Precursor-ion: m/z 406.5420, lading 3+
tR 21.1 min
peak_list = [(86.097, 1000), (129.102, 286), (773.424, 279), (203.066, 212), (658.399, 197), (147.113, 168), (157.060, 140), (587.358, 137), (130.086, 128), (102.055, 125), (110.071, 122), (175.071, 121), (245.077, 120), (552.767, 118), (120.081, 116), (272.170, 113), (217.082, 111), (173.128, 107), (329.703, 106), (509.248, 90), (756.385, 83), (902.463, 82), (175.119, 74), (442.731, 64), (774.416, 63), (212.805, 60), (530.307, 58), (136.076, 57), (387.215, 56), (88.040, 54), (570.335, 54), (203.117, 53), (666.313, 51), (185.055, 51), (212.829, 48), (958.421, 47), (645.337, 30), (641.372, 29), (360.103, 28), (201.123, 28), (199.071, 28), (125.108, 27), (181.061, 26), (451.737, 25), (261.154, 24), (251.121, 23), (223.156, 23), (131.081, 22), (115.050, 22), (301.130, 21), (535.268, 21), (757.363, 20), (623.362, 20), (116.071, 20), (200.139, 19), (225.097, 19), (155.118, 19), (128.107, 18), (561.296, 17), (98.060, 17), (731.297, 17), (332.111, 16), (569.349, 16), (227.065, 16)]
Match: LSDEDAGRLNK - very high, 99%
Modified residues: none
Calculated monoisotopic mass: 1216.6048 Da
Error: -0.5 ppm
Cleavages seen: 8 of 10
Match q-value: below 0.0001
Organism: Dreissena polymorpha
Neutral mass: 1216.604 Da
Assignments:
y1 147.11
y2 261.15
y2++ 131.08
y5 587.36
y6 658.40
y6++ 329.70
y7 773.42
y7++ 387.22
y8 902.46
y8++ 451.74
y9++ 509.25
y10++ 552.77
b2 201.12
y1-H2O 129.10
y1-NH3 130.09
y5-NH3 570.34
y6-NH3 641.37
y8-H2O++ 442.73
a2 173.13
int SD-CO 175.07
int SD-H2O 185.06
int SD 203.07
int DE-CO 217.08
int DE-H2O 227.07
int DE 245.08
int SDE 332.11
int DED 360.10
imm L/I 86.10
imm D 88.04
imm E 102.06

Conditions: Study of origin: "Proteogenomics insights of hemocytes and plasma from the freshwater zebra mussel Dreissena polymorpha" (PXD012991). The origin of the sample is Dreissena polymorpha. The proteins were cleaved with trypsin. Data acquired on Q Exactive.